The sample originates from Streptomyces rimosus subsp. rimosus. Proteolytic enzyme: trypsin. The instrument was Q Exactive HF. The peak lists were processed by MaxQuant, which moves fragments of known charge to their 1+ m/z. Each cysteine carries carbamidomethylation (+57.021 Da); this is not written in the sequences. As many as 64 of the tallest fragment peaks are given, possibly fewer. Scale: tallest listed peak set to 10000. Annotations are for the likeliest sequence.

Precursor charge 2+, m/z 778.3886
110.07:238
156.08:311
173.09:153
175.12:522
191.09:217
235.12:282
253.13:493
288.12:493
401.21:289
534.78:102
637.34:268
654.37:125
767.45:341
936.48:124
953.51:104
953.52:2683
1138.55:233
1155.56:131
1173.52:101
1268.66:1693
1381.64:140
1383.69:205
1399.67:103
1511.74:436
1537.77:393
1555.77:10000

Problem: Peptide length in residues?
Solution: Peptide length = 14 residues.

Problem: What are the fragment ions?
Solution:
mz,ion
175.12,y1 +R
401.21,y3 +PE
654.37,y5 +PR
767.45,y6 +L
953.52,y8 +GE
534.78,y9++ +D
1268.66,y11 +LS
1383.69,y12 +D
173.09,b2 +TA
288.12,b3 +D
1155.56,b11
1381.64,b13 +PE
637.34,y5-NH3
936.48,y8-NH3
1138.55,b11-NH3
1555.77,prec

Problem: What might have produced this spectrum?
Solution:
* TADLSDGELPRPER: high, 99%

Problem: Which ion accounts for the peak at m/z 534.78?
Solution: mz=534.78; ion=y9++; description=the last 9 residues (DGELPRPER), charge 2+